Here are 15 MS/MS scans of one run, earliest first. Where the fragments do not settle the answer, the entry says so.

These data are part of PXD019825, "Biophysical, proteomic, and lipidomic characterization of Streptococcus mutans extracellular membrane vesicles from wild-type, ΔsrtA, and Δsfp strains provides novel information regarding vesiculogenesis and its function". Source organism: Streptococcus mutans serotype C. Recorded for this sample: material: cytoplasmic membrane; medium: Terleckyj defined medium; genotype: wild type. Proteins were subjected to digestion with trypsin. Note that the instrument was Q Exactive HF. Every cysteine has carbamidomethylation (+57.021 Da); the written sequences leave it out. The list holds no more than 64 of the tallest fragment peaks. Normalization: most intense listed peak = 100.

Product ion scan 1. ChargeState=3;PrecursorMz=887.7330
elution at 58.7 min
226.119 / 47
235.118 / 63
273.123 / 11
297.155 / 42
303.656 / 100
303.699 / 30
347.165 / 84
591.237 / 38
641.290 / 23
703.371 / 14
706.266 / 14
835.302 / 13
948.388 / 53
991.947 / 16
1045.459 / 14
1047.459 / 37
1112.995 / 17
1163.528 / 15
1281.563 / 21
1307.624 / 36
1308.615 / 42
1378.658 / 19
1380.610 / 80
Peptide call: STFTGADNIAMRDPHVIEDEN(+0.98)GDR
Assignment confidence: probable
Marked peaks:
* 235.118 = internal-PH
* 273.123 = y2-NH3
* 347.165 = y3
* 591.237 = y5
* 641.290 = y11^2+
* 706.266 = y6
* 835.302 = y7
* 948.388 = y8
* 1047.459 = y9
* 1112.995 = y20^2+
* 1163.528 = y21^2+
* 1281.563 = y11
* 1380.610 = b13

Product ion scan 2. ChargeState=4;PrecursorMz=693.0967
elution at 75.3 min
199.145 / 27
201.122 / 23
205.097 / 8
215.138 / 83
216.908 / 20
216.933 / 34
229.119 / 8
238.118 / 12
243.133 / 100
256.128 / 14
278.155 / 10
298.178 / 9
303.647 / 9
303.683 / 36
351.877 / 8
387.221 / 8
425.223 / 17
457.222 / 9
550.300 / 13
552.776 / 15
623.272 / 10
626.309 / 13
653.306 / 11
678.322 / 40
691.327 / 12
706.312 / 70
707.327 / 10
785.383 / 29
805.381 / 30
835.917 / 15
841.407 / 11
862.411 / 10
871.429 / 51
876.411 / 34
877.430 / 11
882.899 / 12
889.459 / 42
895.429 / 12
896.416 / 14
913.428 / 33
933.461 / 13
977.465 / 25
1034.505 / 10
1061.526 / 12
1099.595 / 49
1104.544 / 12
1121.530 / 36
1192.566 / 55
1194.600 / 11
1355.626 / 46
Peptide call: LELGQGNNSIATTLYASSQKEHFMK selected as M+2
Assignment confidence: probable
Marked peaks:
* 201.122 = internal-SI
* 215.138 = a2
* 243.133 = b2
* 278.155 = y2
* 387.221 = internal-IATT
* 425.223 = y3
* 678.322 = y11^2+
* 691.327 = y5
* 785.383 = y13^2+
* 835.917 = y14^2+
* 862.411 = y15-H2O^2+
* 871.429 = y15^2+
* 895.429 = b9-H2O
* 896.416 = b9-NH3
* 913.428 = b9
* 1034.505 = y8
* 1121.530 = y9
* 1192.566 = y10
* 1355.626 = y11

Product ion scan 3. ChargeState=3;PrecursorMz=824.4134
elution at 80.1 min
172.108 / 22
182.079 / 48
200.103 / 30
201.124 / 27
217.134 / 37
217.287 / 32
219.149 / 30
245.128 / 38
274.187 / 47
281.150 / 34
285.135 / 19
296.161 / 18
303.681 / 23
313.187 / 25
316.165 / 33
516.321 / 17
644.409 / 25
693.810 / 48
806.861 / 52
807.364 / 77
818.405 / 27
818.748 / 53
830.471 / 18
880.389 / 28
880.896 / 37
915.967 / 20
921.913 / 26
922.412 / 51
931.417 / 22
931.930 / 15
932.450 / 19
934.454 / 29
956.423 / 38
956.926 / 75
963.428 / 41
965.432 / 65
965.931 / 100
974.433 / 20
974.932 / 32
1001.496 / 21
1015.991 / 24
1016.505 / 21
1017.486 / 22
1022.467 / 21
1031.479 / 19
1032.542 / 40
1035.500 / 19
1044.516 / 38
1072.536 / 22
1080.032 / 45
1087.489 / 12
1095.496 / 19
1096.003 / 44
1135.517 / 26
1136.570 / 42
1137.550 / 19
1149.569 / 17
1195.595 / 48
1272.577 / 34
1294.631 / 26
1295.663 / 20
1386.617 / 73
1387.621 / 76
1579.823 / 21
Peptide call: QALASNVIDAYVSERPEALSSTK + a sodium ion in place of a proton (+21.982 Da) (site open)
Assignment confidence: unlikely
Marked peaks:
* 172.108 = a2
* 200.103 = b2
* 296.161 = b3-NH3
* 303.681 = y6^2+
* 313.187 = b3
* 818.405 = p-H2O^3+
* 818.748 = p-NH3^3+
* 934.454 = b9
* 1016.505 = b19-H2O^2+
* 1035.500 = y19-H2O^2+
* 1044.516 = y19^2+
* 1080.032 = y20^2+
* 1136.570 = y21^2+

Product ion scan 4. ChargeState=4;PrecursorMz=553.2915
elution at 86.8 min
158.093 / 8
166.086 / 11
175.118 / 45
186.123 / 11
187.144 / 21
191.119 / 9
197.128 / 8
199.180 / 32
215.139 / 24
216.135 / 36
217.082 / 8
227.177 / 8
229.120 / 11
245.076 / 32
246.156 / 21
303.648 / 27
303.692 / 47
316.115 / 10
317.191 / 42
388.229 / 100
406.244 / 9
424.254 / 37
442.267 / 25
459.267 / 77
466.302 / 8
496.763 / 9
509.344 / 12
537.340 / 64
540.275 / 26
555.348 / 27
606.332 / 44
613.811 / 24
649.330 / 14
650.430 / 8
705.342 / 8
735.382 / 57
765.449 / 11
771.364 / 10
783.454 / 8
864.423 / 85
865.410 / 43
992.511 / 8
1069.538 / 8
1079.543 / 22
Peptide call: ELKAIIDEAFSKEEFAAAAR selected as M+1
Assignment confidence: confident
Marked peaks:
* 158.093 = y1-NH3
* 175.118 = y1
* 215.139 = a2
* 216.135 = internal-SK
* 217.082 = internal-DE-CO
* 229.120 = internal-ID
* 245.076 = internal-DE
* 246.156 = y2
* 316.115 = internal-DEA
* 317.191 = y3
* 388.229 = y4
* 424.254 = b4-H2O
* 442.267 = b4
* 459.267 = y5
* 496.763 = y9^2+
* 537.340 = b5-H2O
* 540.275 = y10^2+
* 555.348 = b5
* 606.332 = y6
* 613.811 = y11^2+
* 649.330 = y12^2+
* 650.430 = b6-H2O
* 705.342 = y13-NH3^2+
* 735.382 = y7
* 765.449 = b7-H2O
* 771.364 = y14^2+
* 783.454 = b7
* 864.423 = y8
* 992.511 = y9
* 1079.543 = y10

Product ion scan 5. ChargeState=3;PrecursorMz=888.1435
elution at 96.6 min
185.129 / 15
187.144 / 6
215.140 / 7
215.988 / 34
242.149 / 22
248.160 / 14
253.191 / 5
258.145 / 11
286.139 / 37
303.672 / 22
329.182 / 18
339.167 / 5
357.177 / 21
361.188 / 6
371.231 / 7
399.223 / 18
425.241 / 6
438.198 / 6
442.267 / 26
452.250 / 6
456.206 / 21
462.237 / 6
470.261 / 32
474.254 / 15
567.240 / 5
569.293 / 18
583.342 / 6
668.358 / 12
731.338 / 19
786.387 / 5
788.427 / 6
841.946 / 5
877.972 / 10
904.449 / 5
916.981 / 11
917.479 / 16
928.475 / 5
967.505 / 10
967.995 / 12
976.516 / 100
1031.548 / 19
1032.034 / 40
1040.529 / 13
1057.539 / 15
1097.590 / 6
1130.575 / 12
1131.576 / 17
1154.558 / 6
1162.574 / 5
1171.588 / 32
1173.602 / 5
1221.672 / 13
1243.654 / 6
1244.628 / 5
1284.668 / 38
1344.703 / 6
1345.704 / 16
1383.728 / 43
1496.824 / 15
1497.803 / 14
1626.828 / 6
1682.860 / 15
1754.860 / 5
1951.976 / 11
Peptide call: LAN(+0.98)GLLQPTAGEIVINGLRPCPETK
Assignment confidence: probable
Marked peaks:
* 185.129 = b2
* 242.149 = internal-LQ
* 248.160 = y2
* 286.139 = internal-N(+0.98)GL
* 329.182 = a4
* 339.167 = b4-H2O
* 357.177 = b4
* 399.223 = internal-N(+0.98)GLL
* 442.267 = a5
* 452.250 = b5-H2O
* 456.206 = internal-PTAGE
* 470.261 = b5
* 474.254 = y4
* 569.293 = internal-PTAGEI
* 583.342 = b6
* 731.338 = y6
* 788.427 = y22^3+
* 841.946 = y15^2+
* 967.505 = y18-H2O^2+
* 967.995 = y18-NH3^2+
* 976.516 = y18^2+
* 1031.548 = y19-H2O^2+
* 1032.034 = y19-NH3^2+
* 1057.539 = y9
* 1154.558 = y10-NH3
* 1171.588 = y10
* 1284.668 = y11
* 1383.728 = y12
* 1496.824 = y13

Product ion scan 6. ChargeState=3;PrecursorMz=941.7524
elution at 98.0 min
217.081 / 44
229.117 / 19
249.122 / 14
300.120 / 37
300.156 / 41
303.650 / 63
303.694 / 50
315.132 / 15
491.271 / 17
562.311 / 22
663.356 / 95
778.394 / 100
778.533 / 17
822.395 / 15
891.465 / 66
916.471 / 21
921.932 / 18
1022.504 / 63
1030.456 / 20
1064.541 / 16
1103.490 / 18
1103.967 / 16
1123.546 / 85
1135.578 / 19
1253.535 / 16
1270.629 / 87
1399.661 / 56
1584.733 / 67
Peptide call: DAIDTTFTDEEGQEFTMIDTAGMRK selected as M+1
Assignment confidence: probable
Marked peaks:
* 217.081 = internal-DT
* 229.117 = internal-ID
* 249.122 = internal-TF
* 300.156 = b3
* 491.271 = y4
* 562.311 = y5
* 663.356 = y6
* 778.394 = y7
* 891.465 = y8
* 921.932 = y16^2+
* 1022.504 = y9
* 1103.490 = y19^2+
* 1123.546 = y10
* 1253.535 = y22-NH3^2+
* 1270.629 = y11
* 1399.661 = y12
* 1584.733 = y14

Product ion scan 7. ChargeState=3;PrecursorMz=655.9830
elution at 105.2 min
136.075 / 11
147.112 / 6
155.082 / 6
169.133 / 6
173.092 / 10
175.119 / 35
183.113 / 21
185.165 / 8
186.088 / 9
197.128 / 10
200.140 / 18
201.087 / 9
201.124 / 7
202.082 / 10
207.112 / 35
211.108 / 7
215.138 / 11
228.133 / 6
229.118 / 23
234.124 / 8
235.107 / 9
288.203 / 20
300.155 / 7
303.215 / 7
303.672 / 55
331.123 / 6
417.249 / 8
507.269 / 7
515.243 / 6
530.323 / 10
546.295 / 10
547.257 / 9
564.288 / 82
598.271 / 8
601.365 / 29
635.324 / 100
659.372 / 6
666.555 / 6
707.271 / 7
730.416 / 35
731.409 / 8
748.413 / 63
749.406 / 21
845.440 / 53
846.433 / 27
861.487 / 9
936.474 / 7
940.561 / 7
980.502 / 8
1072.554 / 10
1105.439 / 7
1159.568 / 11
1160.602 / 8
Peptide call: QVDGFCVSNLDEALELR selected as M+1
Assignment confidence: probable
Marked peaks:
* 175.119 = y1
* 200.140 = a2
* 211.108 = b2-NH3
* 228.133 = b2
* 288.203 = y2
* 417.249 = y3
* 530.323 = y4
* 547.257 = b5
* 601.365 = y5
* 707.271 = b6
* 730.416 = y6
* 845.440 = y7
* 1072.554 = y9

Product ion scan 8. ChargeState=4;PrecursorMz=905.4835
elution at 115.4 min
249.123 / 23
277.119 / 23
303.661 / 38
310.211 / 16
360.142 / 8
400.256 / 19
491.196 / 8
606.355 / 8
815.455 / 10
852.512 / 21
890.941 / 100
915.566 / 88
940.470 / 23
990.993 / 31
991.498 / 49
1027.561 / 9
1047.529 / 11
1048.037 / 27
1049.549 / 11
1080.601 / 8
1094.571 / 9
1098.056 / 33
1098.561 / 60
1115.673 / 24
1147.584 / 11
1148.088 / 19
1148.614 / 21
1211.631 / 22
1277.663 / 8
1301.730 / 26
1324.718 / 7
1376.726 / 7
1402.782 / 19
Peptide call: TAKPVILEPMMLVTITVPEENLGDVMGHVTARR selected as M+1
Assignment confidence: probable
Marked peaks:
* 310.211 = internal-PVI
* 852.512 = b8
* 890.941 = y16^2+
* 940.470 = y17^2+
* 990.993 = y18^2+
* 991.498 = y18^2+ isotope
* 1047.529 = y19^2+
* 1048.037 = y19^2+ isotope
* 1080.601 = b10
* 1098.056 = y20^2+
* 1098.561 = y20^2+ isotope
* 1147.584 = y21^2+
* 1148.088 = y21^2+ isotope
* 1148.614 = b32^3+
* 1211.631 = b11
* 1324.718 = b12

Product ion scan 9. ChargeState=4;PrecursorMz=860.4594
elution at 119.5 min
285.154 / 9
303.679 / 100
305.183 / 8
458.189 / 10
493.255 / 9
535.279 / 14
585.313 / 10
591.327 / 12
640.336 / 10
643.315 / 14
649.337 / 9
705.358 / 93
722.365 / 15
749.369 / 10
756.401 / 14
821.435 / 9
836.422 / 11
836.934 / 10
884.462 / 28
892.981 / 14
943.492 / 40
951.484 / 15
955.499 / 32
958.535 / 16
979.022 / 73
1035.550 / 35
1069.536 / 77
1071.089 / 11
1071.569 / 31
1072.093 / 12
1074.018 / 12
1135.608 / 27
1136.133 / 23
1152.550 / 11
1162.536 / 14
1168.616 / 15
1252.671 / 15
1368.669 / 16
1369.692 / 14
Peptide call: SFTGHLLGAAGGVEAIATIEAIRNHFVPMTAGTK selected as M+1
Assignment confidence: probable
Marked peaks:
* 285.154 = internal-AGGV
* 305.183 = y3
* 535.279 = b12^2+
* 640.336 = b14-H2O^2+
* 643.315 = b6
* 649.337 = b14^2+
* 705.358 = y7
* 756.401 = b7
* 836.422 = y15^2+
* 884.462 = b9
* 892.981 = y16^2+
* 943.492 = y17^2+
* 951.484 = y9
* 955.499 = b10
* 979.022 = y18^2+
* 1035.550 = y19^2+
* 1069.536 = b12
* 1071.089 = y20^2+
* 1135.608 = y21^2+
* 1168.616 = b13
* 1368.669 = b15

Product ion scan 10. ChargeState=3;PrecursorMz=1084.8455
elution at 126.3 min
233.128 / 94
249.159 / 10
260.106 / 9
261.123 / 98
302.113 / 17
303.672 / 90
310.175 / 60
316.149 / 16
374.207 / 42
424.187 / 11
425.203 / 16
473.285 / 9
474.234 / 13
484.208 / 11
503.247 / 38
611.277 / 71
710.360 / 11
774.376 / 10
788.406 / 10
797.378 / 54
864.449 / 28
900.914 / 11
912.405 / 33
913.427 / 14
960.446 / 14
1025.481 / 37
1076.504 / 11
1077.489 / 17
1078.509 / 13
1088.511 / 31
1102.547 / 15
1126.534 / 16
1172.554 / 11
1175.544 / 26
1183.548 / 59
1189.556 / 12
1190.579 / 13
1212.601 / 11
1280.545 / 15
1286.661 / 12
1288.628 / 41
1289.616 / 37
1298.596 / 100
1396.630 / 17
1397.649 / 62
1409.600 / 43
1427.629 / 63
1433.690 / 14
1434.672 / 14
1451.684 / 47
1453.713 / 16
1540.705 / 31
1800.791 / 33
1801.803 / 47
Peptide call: LSDWSGKWQSIYPYLEN(+0.98)GTLDSVWDYK selected as M+1
Assignment confidence: probable
Marked peaks:
* 233.128 = internal-YP-CO
* 261.123 = internal-YP
* 302.113 = internal-DW
* 310.175 = y2
* 316.149 = b3
* 374.207 = internal-IYP
* 424.187 = internal-YPY
* 425.203 = y3
* 503.247 = internal-PYLE
* 611.277 = y4
* 774.376 = b7
* 797.378 = y6
* 900.914 = y15^2+
* 912.405 = y7
* 960.446 = b8
* 1025.481 = y8
* 1078.509 = p-H2O^3+
* 1088.511 = b9
* 1126.534 = y9
* 1175.544 = b10
* 1183.548 = y10
* 1288.628 = b11
* 1298.596 = y11
* 1409.600 = y12-H2O
* 1427.629 = y12
* 1433.690 = b12-H2O
* 1434.672 = b12-NH3
* 1451.684 = b12
* 1540.705 = y13

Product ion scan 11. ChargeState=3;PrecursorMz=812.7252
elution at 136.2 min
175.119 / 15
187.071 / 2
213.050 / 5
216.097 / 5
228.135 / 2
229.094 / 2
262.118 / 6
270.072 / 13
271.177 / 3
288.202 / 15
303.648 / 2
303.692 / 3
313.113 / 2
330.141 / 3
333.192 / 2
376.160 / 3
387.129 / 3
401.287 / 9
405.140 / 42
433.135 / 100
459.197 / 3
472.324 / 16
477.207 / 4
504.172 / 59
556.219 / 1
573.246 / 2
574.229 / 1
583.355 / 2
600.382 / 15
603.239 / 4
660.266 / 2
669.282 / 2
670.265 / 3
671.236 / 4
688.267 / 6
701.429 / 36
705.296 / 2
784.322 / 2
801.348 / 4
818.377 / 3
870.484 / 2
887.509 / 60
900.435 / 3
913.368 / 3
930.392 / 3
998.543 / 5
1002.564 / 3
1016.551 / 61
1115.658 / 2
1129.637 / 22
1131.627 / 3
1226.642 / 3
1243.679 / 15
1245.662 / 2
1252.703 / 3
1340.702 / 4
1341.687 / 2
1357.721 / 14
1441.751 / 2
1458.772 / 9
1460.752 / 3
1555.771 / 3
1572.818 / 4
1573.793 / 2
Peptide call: DN(-17.03)GYAVGGFNTNNLEWTQAILR
Assignment confidence: likely
Marked peaks:
* 175.119 = y1
* 213.050 = b2
* 216.097 = internal-NT
* 228.135 = internal-NL
* 229.094 = internal-NN
* 262.118 = internal-FN
* 270.072 = b3
* 271.177 = y2-NH3
* 288.202 = y2
* 330.141 = internal-NTN
* 376.160 = internal-GGFN
* 401.287 = y3
* 405.140 = a4
* 433.135 = b4
* 472.324 = y4
* 477.207 = internal-FNTN
* 504.172 = b5
* 583.355 = y5-NH3
* 600.382 = y5
* 603.239 = b6
* 660.266 = b7
* 701.429 = y6
* 870.484 = y7-NH3
* 887.509 = y7
* 998.543 = y8-H2O
* 1016.551 = y8
* 1129.637 = y9
* 1226.642 = y10-NH3
* 1243.679 = y10
* 1340.702 = y11-NH3
* 1357.721 = y11
* 1441.751 = y12-NH3
* 1458.772 = y12
* 1555.771 = y13-NH3
* 1572.818 = y13

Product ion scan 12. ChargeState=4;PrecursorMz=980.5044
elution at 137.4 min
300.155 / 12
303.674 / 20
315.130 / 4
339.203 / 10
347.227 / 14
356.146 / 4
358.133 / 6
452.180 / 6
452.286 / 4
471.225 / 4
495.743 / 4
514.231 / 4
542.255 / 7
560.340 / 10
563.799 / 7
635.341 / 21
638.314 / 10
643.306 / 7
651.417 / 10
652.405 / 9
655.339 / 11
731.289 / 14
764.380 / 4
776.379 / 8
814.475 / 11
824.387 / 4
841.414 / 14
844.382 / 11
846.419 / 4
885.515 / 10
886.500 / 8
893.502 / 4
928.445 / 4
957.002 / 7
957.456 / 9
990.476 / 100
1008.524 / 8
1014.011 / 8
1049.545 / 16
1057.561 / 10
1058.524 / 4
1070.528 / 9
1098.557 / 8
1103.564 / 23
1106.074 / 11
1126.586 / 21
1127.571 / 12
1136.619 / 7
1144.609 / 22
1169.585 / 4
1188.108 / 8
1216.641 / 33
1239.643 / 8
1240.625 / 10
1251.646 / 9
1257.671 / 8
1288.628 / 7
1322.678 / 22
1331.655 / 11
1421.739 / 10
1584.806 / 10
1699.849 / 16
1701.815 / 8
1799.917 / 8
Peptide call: KAPQILYAGN(+0.98)SISSNYLADLVDYVADKDFSVNVISK
Assignment confidence: probable
Marked peaks:
* 300.155 = internal-LAD
* 339.203 = internal-PQI
* 347.227 = y3
* 452.286 = internal-PQIL
* 560.340 = y5
* 563.799 = b11-H2O^2+
* 651.417 = b6
* 764.380 = b15-H2O^2+
* 814.475 = b7
* 841.414 = y15-H2O^2+
* 846.419 = b16-NH3^2+
* 885.515 = b8
* 893.502 = y8
* 1008.524 = y9
* 1014.011 = y18^2+
* 1049.545 = y19^2+
* 1057.561 = b10
* 1058.524 = b29^3+
* 1106.074 = y20^2+
* 1126.586 = b11-H2O
* 1127.571 = b11-NH3
* 1136.619 = y10
* 1144.609 = b11
* 1239.643 = b12-H2O
* 1240.625 = y34^3+
* 1251.646 = y11
* 1257.671 = b12
* 1322.678 = y12
* 1331.655 = y24^2+
* 1421.739 = y13
* 1584.806 = y14
* 1699.849 = y15

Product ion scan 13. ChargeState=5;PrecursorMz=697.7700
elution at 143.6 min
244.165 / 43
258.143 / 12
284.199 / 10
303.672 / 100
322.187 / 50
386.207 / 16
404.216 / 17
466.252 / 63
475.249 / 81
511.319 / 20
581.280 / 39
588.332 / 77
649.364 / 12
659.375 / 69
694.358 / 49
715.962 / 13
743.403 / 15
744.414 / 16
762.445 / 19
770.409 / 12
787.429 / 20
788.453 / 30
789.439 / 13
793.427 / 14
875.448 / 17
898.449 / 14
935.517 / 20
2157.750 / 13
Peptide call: AHIVDLIKEVTGVDFWKEMTLAEAQALAQEK selected as M+1
Assignment confidence: probable
Marked peaks:
* 258.143 = y2-H2O
* 322.187 = b3
* 386.207 = y3-H2O
* 404.216 = y3
* 475.249 = y4
* 588.332 = y5
* 649.364 = b6
* 659.375 = y6
* 762.445 = b7
* 770.409 = y7-NH3
* 787.429 = y7

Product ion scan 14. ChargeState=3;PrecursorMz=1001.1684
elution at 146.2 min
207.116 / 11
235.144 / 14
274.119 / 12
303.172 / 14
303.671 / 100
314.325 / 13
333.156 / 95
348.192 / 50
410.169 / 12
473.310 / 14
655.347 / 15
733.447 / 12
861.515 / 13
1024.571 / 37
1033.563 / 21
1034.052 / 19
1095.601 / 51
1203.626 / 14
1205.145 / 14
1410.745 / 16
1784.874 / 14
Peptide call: NAFFDPQDPKGMQLSEVAYQFLGGLVK selected as M+2
Assignment confidence: unlikely
Could also be: NAFFDPQ(+0.98)DPKGMQLSEVAYQFLGGLVK selected as M+1 (unlikely); NAFFDPQDPKGMQ(+0.98)LSEVAYQFLGGLVK selected as M+1 (unlikely)
Either deamidation, or the instrument picked a heavier isotope.
Marked peaks, taking the likeliest candidate:
* 333.156 = b3
* 410.169 = internal-FFD
* 473.310 = y5
* 733.447 = y7
* 861.515 = y8
* 1024.571 = y9
* 1095.601 = y10
* 1410.745 = y13

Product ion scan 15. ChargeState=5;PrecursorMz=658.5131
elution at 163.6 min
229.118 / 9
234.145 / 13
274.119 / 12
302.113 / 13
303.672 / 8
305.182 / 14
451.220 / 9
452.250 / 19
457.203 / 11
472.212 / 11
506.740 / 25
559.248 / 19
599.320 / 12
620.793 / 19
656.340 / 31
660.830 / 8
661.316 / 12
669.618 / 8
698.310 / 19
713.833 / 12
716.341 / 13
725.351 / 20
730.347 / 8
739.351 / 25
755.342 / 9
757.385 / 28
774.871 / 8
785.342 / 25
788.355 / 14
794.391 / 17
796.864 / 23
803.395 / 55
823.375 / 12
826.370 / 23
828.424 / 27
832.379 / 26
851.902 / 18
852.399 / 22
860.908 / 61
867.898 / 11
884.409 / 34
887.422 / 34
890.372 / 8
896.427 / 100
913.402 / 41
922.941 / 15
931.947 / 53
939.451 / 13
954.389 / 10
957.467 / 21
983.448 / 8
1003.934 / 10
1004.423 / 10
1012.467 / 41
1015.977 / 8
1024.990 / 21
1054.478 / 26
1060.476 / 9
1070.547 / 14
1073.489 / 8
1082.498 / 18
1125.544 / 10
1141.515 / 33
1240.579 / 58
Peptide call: no reliable match